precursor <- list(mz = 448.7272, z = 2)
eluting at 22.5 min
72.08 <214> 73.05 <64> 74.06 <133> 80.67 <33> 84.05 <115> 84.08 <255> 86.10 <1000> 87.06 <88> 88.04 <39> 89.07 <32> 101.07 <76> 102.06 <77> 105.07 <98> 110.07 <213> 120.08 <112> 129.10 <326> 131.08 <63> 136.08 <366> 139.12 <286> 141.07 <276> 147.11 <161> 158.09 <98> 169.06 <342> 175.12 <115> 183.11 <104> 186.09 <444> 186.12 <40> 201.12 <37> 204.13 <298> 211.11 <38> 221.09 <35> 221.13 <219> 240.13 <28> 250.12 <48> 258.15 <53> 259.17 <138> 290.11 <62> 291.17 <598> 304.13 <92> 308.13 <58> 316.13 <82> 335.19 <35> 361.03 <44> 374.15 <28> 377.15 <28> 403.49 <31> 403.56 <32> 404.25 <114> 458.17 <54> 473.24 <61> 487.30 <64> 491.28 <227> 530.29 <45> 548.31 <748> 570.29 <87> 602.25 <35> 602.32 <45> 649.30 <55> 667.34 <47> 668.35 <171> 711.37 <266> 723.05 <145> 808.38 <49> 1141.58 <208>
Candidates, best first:
1. ANYGSISGK (99%)
Monoisotopic mass: 895.4399 Da
Mass error: -0.1 ppm
Organism: Schistosoma mansoni
Precursor neutral mass: 895.440 Da
Stretches of unproven order: A1-N2
Interpreted peaks: Imm-K-NH3 at 84.08, Imm-L/I at 86.10, Imm-N at 87.06, y1-H2O at 129.10, Imm-Y at 136.08, y1 at 147.11, a2 at 158.09, b2-NH3 at 169.06, internal SI-H2O at 183.11, b2 at 186.09, y2-H2O at 186.12, internal SI at 201.12, y2 at 204.13, internal YG at 221.09, internal GSI-H2O at 240.13, internal GSI at 258.15, internal YGS-H2O at 290.11, y3 at 291.17, internal YGS at 308.13, y4 at 404.25, y5 at 491.28, y6-H2O at 530.29, y6 at 548.31, y7 at 711.37

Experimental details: This one is from Schistosoma mansoni. Recorded for this sample: material: esophageal fragment; time: adult, 45 days after mouse infection. Digest: trypsin.